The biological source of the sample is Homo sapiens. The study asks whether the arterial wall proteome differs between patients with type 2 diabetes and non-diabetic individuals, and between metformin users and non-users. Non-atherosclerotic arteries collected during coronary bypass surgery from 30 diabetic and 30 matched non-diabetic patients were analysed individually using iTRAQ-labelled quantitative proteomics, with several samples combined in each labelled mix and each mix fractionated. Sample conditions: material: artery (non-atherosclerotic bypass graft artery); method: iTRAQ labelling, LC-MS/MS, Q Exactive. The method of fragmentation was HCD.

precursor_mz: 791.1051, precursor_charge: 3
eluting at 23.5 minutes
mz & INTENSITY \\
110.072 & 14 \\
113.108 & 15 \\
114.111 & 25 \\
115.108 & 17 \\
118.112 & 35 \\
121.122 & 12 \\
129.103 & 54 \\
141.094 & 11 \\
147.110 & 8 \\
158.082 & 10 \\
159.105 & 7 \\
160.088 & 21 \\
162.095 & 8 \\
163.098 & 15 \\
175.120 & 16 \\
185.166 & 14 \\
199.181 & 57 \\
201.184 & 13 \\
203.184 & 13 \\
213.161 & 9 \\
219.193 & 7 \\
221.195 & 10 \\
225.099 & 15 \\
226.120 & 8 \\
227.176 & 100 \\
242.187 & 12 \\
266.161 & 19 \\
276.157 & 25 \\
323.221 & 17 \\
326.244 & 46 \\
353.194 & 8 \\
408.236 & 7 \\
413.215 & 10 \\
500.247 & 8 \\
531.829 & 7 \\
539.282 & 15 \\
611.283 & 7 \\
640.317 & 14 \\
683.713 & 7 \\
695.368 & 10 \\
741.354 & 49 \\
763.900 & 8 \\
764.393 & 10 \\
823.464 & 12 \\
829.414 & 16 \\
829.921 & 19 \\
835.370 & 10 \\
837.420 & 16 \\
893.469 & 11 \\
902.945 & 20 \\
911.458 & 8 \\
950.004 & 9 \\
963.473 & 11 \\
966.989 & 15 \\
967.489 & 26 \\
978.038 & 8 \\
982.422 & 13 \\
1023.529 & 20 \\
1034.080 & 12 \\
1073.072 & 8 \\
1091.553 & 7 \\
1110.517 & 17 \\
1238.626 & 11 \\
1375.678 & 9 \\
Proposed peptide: ILVIKMGVAAHKKSHEESHKE [99%]
Mods: none
Elemental formula: C104H175N31O30S
Bonds covered: 12 of 20
Protein match: Protein S100-A8 (S100A8, P05109)
Protein positions: 73-93
Measured neutral mass: 2370.293 Da
Fragment ions: 276.157 (y2), 413.215 (y3), 500.247 (y4), 982.422 (y8), 1110.517 (y9), 1238.626 (y10), 1375.678 (y11), 837.420 (y15^2), 902.945 (y16^2), 966.989 (y17^2), 1023.529 (y18^2), 1073.072 (y19^2), 227.176 (b2), 326.244 (b3), 611.283 (y5-H2O), 199.181 (a2), 353.194 (internal KSH), 408.236 (internal AAHK), 110.072 (Imm-H), 967.489 (y17^2+i)